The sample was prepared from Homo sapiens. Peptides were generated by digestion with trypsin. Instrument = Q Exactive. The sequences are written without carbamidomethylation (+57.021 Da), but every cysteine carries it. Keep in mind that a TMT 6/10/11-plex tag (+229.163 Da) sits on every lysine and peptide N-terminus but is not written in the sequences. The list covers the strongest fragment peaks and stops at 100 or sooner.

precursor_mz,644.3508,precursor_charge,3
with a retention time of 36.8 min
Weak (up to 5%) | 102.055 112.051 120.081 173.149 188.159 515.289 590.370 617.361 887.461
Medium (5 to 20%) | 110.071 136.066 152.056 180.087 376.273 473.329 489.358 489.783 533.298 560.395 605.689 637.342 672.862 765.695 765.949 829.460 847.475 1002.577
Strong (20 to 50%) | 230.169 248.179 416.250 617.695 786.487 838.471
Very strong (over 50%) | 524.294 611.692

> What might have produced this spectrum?
EKDFS[Phospho]PEALK
Confidence: very strong
Competing matches: none found

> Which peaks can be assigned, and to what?
102.055 → imm. E
120.081 → imm. F
230.169 → tag ion
376.273 → y(1)
416.250 → b(3)^2+
489.358 → y(2)
489.783 → b(4)^2+
524.294 → b(5)-H3PO4^2+
560.395 → y(3)
611.692 → parent-H3PO4^3+
637.342 → b(7)-H3PO4^2+
672.862 → b(8)-H3PO4^2+
786.487 → y(5)
1002.577 → y(7)-H3PO4

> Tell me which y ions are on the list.
y1, y2, y3 and y5.